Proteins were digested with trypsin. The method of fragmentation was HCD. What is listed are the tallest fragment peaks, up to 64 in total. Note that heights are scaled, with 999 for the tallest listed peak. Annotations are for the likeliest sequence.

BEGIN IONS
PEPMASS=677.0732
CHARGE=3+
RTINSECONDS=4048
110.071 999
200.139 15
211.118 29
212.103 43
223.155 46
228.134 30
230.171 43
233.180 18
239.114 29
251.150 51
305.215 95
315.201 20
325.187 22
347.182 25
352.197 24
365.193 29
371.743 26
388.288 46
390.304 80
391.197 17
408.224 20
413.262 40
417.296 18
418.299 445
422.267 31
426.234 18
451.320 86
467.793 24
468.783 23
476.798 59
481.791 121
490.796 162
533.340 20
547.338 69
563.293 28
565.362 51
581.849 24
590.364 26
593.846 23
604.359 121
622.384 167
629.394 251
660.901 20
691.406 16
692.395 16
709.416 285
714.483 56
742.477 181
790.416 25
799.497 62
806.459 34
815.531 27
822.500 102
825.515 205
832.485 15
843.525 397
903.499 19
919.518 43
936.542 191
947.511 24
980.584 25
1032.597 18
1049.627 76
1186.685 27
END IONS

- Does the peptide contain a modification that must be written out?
  Yep: a TMTpro tag on the N-terminus and a TMTpro tag on K13.

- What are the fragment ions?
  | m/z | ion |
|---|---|
| 110.07 | imm(H) |
| 200.14 | int(NL-CO) |
| 211.12 | int(TH-CO) |
| 212.10 | int(PN) |
| 223.16 | int(HL-CO) |
| 228.13 | int(NL) |
| 239.11 | int(TH) |
| 251.15 | int(HL) |
| 305.22 | intact tag |
| 325.19 | int(PNL) |
| 352.20 | int(LTH) |
| 365.19 | int(HLN) |
| 390.30 | a(1) |
| 418.30 | b(1) |
| 426.23 | int(PNLT) |
| 451.32 | y(1) |
| 481.79 | b(6)-H2O^2 |
| 490.80 | b(6)^2 |
| 547.34 | b(7)^2 |
| 563.29 | int(PNLTH) |
| 565.36 | y(2) |
| 593.85 | y(8)^2 |
| 604.36 | b(8)^2 |
| 622.38 | y(3) |
| 629.39 | b(3) |
| 660.90 | b(9)^2 |
| 691.41 | y(4)-H2O |
| 692.40 | y(4)-NH3 |
| 709.42 | y(4) |
| 714.48 | a(4) |
| 742.48 | b(4) |
| 806.46 | y(12)^2 |
| 815.53 | a(5) |
| 822.50 | y(5) |
| 825.52 | b(5)-H2O |
| 843.53 | b(5) |
| 919.52 | y(6)-NH3 |
| 936.54 | y(6) |
| 980.58 | b(6) |
| 1032.60 | y(7)-NH3 |
| 1049.63 | y(7) |
| 1186.69 | y(8) |

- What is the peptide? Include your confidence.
  * [TMTpro]-LPNLTHLNLSGNK[TMTpro] (99%)

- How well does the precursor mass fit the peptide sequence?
  Calculated m/z 677.0732 implies an error of 0.0 ppm.

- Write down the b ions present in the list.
  b1, b3, b4, b5, b6, b7, b8 and b9.

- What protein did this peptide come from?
  Acidic leucine-rich nuclear phosphoprotein 32 family member B (ANP32B, Q92688), residues 87 to 99.

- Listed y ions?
  y1, y2, y3, y4, y5, y6, y7, y8 and y12.